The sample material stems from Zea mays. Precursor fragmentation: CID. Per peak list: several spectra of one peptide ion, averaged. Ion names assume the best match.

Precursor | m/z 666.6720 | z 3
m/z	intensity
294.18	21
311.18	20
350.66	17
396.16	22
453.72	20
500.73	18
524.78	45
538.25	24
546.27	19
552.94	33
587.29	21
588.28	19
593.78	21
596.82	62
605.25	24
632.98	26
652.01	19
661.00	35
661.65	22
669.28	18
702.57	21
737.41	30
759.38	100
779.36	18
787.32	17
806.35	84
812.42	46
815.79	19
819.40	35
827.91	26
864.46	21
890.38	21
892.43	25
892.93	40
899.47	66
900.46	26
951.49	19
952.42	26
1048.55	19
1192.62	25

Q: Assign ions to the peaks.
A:
294.18	int PPV
500.73	b9++
538.25	b5+
587.29	y4+
593.78	b11++
596.82	y10++
632.98	y16+++
661.00	parent-NH3+++
669.28	b6+
759.38	y13++
806.35	b7+
812.42	y6+
819.40	b15++
827.91	y14++
892.43	y15++
892.93	y15++ iso1
899.47	y7+
900.46	y7+ iso1
1192.62	y10+

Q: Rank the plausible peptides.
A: TLEHGMHPPVSPKPEWR
Reliability: very high